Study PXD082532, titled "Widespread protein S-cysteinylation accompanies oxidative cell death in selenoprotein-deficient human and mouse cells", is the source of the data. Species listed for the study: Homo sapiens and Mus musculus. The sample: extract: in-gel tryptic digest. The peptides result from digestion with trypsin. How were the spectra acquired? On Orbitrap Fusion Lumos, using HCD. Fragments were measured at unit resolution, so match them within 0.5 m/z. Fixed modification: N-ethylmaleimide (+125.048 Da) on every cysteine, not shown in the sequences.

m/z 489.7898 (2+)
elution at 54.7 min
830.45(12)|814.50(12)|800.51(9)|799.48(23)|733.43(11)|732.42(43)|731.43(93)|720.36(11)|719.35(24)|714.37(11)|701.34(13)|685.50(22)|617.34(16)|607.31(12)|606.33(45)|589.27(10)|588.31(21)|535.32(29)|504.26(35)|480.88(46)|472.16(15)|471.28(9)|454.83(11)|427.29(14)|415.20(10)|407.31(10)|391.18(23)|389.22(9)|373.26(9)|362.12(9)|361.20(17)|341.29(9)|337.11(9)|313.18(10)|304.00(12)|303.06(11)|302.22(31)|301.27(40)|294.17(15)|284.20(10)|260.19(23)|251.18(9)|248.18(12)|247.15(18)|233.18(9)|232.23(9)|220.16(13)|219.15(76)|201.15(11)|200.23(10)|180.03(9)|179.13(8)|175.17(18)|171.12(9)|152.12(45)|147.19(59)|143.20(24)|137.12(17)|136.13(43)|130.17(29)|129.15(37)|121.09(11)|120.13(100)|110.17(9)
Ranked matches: {"(ac)-HNIQALLK": "likely, 75%"}
Assigned peaks: y1 (147.19); prec-H2O^2 (480.88); a1 (152.12); b5 (606.33); y1-H2O (129.15); b4 (535.32); b6 (719.35); y7 (799.48); y2 (260.19); y6 (685.50); b5-H2O (588.31); b2 (294.17); y4-NH3 (427.29); b6-H2O (701.34); b5 M+1 (607.31); b7-H2O (814.50); b6 M+1 (720.36); b3 (407.31); b3-H2O (389.22); y3 (373.26); imm H (110.17); b1 (180.03); y7 M+1 (800.51)